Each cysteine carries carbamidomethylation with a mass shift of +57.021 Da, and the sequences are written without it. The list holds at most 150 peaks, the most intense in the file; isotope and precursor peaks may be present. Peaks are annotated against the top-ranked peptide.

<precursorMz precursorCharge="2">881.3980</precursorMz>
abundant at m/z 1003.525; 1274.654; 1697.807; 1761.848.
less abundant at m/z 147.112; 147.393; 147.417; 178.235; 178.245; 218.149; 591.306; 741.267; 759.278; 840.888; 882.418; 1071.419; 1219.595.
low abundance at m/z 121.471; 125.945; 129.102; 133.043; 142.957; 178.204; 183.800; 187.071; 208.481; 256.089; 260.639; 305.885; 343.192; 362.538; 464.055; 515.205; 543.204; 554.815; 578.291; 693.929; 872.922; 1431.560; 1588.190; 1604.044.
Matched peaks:
147.11 y1+ +K
218.15 y2+ +A
578.29 y5+ +CSI
1003.53 y10+
1219.60 y12+ +SE
543.20 b5+
759.28 b7+ +SE
1071.42 b11+
1431.56 b14+ +LCS
129.10 y1-H2O+
741.27 b7-H2O+
515.21 a5+
133.04 Imm-C(cam)
Match: SNM[Oxidation]GHSEPASGLCSIAK (90%)
Modifications: oxidation on M3 | Monoisotopic mass: 1760.7822 Da | Error: -0.4 ppm | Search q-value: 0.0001 | Taxon: Trichoplusia ni | Measured neutral mass: 1760.781 Da | Residues whose order the peaks leave open: S1-H5, S6-E7, P8-G11, C13-S14

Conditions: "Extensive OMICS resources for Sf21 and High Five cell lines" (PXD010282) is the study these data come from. Species listed for the study: Spodoptera frugiperda and Trichoplusia ni. Sample details: strain: High Five; material: cells; extract: tryptic peptides, high pH reversed-phase prefractionated; method: MaxQuant Andromeda peak list, HCD FTMS. Digest: trypsin. Note that fragments of known charge are reported as if singly charged.